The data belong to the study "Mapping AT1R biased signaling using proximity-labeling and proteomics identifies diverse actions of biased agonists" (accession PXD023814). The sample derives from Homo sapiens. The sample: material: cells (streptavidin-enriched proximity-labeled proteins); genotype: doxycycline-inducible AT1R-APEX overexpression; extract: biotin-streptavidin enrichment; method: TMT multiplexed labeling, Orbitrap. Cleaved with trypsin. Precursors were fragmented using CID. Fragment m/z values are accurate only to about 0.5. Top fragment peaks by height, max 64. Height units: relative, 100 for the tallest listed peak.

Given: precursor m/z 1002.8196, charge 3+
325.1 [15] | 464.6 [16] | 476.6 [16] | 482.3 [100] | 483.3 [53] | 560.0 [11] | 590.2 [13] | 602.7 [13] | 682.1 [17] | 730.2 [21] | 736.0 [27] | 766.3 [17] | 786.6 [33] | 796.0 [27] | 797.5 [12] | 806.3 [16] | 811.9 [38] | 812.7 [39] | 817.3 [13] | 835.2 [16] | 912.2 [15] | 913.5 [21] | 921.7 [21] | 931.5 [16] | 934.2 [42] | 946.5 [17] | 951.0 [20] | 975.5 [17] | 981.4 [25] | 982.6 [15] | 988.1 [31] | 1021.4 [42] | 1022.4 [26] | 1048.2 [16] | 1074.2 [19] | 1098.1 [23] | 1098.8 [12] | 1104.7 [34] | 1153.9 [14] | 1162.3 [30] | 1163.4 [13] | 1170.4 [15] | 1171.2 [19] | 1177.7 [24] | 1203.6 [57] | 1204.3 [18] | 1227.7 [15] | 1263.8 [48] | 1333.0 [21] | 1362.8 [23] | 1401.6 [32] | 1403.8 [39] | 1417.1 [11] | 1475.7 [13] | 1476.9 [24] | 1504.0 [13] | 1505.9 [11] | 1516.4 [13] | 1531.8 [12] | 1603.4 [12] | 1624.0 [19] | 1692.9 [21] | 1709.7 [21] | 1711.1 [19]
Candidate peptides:
  [TMT6plex]-VFLTDTDPNENFSAQGEDEWPPLR (90%)
PTMs: a TMT 6/10/11-plex tag on the N-terminus; Chemical formula: C131[13C]4H197N32[15N]O45; Precursor mass error: +4.1 ppm; Share of listed intensity explained: 22%; Cleavages seen: 9 of 23; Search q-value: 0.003; Protein: LLGL scribble cell polarity complex component 2 (LLGL2, Q6P1M3); Location: 468-491; Organism: Homo sapiens; Neutral mass: 3005.437 Da
Marked peaks:
482.3  y4
797.5  y6
912.2  y7
766.3  y13++
1021.4  b7
1475.7  b11
811.9  b12++
1709.7  b13
1048.2  b17++
1170.4  b19++
1417.1  b23++
1022.4  b7 M+1